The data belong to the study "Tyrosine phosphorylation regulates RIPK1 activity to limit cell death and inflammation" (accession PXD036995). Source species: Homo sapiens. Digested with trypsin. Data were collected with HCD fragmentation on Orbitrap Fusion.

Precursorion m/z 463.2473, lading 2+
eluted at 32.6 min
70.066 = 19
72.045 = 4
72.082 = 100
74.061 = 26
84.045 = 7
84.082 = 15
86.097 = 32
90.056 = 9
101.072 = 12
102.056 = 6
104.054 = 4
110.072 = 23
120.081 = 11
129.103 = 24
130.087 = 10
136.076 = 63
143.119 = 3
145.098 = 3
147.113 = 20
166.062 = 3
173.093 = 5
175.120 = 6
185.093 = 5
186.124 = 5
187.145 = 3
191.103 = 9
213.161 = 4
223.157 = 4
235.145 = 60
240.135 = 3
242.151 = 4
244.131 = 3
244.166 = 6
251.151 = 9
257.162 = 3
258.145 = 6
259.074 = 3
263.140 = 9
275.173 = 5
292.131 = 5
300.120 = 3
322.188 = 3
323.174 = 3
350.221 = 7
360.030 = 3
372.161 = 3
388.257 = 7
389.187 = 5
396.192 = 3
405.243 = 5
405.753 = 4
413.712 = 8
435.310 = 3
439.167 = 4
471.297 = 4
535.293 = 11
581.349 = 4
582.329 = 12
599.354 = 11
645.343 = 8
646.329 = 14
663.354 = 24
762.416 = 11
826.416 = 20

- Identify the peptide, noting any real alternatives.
    VYQM(+15.99)LQK 99%

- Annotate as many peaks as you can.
  147.113 y1; 275.173 y2; 388.257 y3; 535.293 y4; 663.354 y5; 826.416 y6; 413.712 y6++; 263.140 b2; 129.103 y1-H2O; 130.087 y1-NH3; 257.162 y2-H2O; 258.145 y2-NH3; 471.297 y4-CH4SO; 599.354 y5-CH4SO; 646.329 y5-NH3; 762.416 y6-CH4SO; 235.145 a2; 242.151 int LQ; 292.131 int YQ; 389.187 int QM(+15.99)L; 439.167 int YQM(+15.99); 72.082 imm(V); 84.045 imm(Q-NH3); 84.082 imm(K-NH3); 86.097 imm(L/I); 101.072 imm(Q); 104.054 imm(M); 136.076 imm(Y)